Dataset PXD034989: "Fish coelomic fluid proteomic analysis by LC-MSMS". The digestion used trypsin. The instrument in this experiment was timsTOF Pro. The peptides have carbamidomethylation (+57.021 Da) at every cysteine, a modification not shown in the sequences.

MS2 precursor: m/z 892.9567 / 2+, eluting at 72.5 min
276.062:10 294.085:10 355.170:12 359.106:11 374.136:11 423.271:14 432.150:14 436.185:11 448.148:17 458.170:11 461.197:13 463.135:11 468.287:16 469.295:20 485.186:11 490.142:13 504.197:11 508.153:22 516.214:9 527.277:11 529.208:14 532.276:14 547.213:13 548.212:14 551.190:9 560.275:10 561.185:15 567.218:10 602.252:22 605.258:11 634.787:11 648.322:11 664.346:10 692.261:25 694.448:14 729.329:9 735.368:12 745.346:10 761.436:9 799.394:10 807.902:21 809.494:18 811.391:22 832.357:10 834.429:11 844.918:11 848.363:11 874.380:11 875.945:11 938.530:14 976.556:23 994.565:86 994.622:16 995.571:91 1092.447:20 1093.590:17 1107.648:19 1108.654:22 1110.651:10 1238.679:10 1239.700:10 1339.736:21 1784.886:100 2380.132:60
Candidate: VACDTMLGGADLLHALK [0.99]
Modified residues: only the fixed ones
Monoisotopic mass: 1783.8961 Da
Intensity explained: 47%
Bond coverage: 9 of 16
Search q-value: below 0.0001
Measured neutral mass: 1783.899 Da
Assigned peaks: 468.287 y4 | 694.448 y6 | 809.494 y7 | 994.565 y10 | 1107.648 y11 | 1238.679 y12 | 1339.736 y13 | 807.902 y15++ | 547.213 b5 | 848.363 b8 | 976.556 y10-H2O | 799.394 y15-NH3++ | 834.429 y16-H2O++ | 529.208 b5-H2O | 1784.886 parent | 448.148 internal-ACDT | 508.153 internal-CDTM | 995.571 y10 isotope | 1108.654 y11 isotope